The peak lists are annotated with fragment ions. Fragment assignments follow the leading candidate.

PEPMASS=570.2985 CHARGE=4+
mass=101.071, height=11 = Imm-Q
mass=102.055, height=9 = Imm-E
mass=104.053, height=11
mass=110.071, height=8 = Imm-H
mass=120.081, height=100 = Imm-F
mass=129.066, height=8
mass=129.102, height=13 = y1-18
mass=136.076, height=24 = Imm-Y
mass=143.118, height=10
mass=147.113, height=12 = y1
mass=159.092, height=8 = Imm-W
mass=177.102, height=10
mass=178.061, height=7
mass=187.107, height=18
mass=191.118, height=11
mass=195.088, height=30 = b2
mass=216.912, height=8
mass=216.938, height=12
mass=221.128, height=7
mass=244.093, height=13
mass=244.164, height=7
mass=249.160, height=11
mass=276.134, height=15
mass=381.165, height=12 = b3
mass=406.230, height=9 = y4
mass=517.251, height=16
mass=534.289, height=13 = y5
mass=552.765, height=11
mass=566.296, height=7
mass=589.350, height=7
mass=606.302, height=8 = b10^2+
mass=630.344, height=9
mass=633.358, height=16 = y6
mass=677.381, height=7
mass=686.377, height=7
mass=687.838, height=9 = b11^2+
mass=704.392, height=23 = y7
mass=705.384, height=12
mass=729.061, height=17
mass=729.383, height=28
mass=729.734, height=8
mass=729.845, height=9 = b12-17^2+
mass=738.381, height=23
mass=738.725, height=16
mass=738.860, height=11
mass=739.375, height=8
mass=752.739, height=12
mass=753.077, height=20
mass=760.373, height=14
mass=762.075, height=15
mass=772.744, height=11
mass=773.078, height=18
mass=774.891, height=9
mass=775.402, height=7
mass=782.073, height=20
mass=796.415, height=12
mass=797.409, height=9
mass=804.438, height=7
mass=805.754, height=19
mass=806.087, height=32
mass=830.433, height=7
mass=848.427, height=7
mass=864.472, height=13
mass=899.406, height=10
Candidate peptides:
#1 GHWFLSPRTEYTVAVQTASK (prob. 90%)
Modified residues: none; Backbone bonds with an ion: 9 of 19; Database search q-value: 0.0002; From protein: Phytanoyl-CoA hydroxylase-interacting protein-like (Phyhipl, Q8BGT8); Location: 119-138; Taxon: Mus musculus; Precursor neutral mass: 2277.165 Da; Residues whose order the peaks leave open: G1-H2, F4-E10, T12-V13, T17-S19

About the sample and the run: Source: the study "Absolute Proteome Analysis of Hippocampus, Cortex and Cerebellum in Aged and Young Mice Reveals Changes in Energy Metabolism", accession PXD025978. Sample source (organism): Mus musculus. Sample conditions: strain: C57BL/10J; extract: SDS lysate, MED FASP LysC and trypsin digest. enzyme=trypsin. Run on Q Exactive HF, fragmented with HCD.